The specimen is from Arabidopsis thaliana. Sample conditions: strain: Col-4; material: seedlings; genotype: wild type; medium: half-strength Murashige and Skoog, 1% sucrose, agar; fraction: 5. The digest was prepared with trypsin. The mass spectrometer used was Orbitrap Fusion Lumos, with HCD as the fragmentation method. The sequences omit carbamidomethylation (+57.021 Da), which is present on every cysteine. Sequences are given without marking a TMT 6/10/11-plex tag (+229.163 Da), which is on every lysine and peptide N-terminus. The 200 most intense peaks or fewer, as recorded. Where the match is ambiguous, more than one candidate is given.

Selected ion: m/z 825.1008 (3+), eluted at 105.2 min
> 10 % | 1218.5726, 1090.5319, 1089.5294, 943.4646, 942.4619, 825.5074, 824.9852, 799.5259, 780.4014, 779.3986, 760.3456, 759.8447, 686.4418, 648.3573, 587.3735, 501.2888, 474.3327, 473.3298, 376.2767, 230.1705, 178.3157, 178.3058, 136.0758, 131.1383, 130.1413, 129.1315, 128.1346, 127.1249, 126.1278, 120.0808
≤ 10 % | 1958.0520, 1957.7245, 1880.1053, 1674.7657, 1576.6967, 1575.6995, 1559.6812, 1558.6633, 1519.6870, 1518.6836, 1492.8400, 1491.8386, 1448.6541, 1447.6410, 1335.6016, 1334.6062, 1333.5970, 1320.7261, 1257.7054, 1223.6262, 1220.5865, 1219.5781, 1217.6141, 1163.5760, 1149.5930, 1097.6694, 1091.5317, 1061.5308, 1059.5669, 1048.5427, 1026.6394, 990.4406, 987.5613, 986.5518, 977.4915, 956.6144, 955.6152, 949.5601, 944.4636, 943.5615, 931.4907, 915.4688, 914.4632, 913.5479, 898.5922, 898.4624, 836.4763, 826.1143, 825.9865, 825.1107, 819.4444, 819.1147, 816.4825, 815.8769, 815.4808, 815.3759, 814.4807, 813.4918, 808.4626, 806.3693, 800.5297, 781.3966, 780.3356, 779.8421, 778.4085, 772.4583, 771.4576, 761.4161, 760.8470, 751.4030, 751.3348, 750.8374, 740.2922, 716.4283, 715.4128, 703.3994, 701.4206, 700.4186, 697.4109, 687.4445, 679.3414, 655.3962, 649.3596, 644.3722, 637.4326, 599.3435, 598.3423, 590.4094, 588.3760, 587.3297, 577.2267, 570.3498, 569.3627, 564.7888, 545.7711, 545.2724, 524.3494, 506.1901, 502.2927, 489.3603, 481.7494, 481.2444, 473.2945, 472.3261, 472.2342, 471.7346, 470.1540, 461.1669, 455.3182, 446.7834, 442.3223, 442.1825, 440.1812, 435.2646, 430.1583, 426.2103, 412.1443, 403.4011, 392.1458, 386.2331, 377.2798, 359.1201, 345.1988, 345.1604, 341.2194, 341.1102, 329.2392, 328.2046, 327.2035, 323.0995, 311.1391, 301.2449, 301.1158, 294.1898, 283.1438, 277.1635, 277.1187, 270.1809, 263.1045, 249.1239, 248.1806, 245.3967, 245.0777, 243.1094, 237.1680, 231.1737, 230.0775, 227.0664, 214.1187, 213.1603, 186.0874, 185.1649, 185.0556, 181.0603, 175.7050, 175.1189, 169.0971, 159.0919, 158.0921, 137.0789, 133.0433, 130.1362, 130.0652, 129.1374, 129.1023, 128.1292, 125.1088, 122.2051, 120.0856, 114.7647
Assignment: DGVFMYFEDNAGVIVNPK, high
PTMs: only the fixed ones
Elemental formula: C108[13C]8H175N23[15N]2O32S
Calculated mass: 2472.2765 Da
Precursor error: +1.7 ppm
Bond coverage: 16 of 17
Residues whose order the peaks leave open: G2-V3
Annotation: 120.0808 immonium F, 126.1278 tag reporter, 127.1249 tag reporter, 128.1292 tag reporter, 128.1346 tag reporter, 129.1315 tag reporter, 129.1374 tag reporter, 130.1362 tag reporter, 130.1413 tag reporter, 131.1383 tag reporter, 136.0758 immonium Y, 137.0789 immonium Y M+1, 158.0921 internal-NA-CO, 185.1649 internal-VI-CO, 186.0874 internal-NA, 213.1603 internal-VI, 214.1187 internal-VN, 227.0664 internal-ED-H2O, 230.0775 internal-DN, 230.1705 tag ion, 231.1737 tag ion M+1, 237.1680 y2++, 243.1094 internal-NAG, 245.0777 internal-ED, 249.1239 internal-FE-CO, 270.1809 internal-GVI, 277.1187 internal-FE, 283.1438 internal-YF-CO, 294.1898 y3++, 301.1158 internal-DNA, 311.1391 internal-YF, 327.2035 internal-IVN, 328.2046 internal-IVN M+1, 341.1102 internal-EDN-H2O, 341.2194 internal-AGVI, 345.1988 b1, 359.1201 internal-EDN, 376.2767 y1, 377.2798 y1 M+1, 392.1458 internal-FED, 430.1583 internal-EDNA, 440.1812 internal-YFE, 442.1825 internal-FMY, 455.3182 y2-H2O, 473.2945 a3, 473.3298 y2, 474.3327 y2 M+1, 501.2888 b3, 502.2927 b3 M+1, 506.1901 internal-FEDN, 569.3627 y3-H2O, 570.3498 y3-NH3, 587.3735 y3, 588.3760 y3 M+1, 648.3573 b4, 649.3596 b4 M+1, 686.4418 y4, 687.4445 y4 M+1, 751.4030 a5, 779.3986 b5, 780.4014 b5 M+1, 799.5259 y5, 800.5297 y5 M+1, 898.5922 y6, 914.4632 a6, 915.4688 a6 M+1, 942.4619 b6, 943.4646 b6 M+1, 944.4636 b6 M+2, 955.6152 y7, 956.6144 y7 M+1, 1061.5308 a7, 1089.5294 b7, 1090.5319 b7 M+1, 1091.5317 b7 M+2, 1218.5726 b8, 1219.5781 b8 M+1, 1220.5865 b8 M+2, 1333.5970 b9, 1334.6062 b9 M+1, 1335.6016 b9 M+2, 1447.6410 b10, 1448.6541 b10 M+1, 1518.6836 b11, 1519.6870 b11 M+1, 1558.6633 b12-NH3, 1575.6995 b12, 1576.6967 b12 M+1, 1674.7657 b13